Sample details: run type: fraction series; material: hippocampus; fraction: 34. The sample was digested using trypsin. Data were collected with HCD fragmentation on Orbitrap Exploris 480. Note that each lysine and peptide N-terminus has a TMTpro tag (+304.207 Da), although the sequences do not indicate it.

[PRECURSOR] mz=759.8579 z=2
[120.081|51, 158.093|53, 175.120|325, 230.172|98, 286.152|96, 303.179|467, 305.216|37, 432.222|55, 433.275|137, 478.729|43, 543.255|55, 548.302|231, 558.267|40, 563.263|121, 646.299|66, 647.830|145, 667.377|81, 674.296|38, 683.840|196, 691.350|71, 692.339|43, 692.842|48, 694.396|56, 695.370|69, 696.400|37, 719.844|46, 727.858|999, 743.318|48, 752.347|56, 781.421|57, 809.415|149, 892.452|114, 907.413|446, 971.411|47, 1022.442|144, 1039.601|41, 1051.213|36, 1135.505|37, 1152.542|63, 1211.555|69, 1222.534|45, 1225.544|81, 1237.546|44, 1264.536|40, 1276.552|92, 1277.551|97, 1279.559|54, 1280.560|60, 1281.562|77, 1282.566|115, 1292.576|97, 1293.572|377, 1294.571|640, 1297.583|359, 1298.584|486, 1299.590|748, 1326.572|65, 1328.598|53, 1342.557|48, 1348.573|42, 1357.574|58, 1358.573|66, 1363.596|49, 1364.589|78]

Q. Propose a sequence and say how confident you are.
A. QDFNM(ox)MEQR (confidence 0.99)

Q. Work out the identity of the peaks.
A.
120.081	immonium F
158.093	y1-NH3
175.120	y1
286.152	y2-NH3
303.179	y2
305.216	tag ion
432.222	y3
433.275	b1
548.302	b2
563.263	y4
646.299	y5-CH4SO
667.377	a3
695.370	b3
727.858	parent-CH4SO 2+
781.421	a4
809.415	b4
892.452	b5-CH4SO
907.413	y7-CH4SO
971.411	y7
1022.442	y8-CH4SO
1152.542	b7-CH4SO
1326.572	b8-H2O

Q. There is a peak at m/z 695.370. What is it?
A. What appears at m/z 695.370 is b3, namely the first 3 residues (QDF), charge 1+.

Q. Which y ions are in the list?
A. y1, y2, y3, y4 and y7.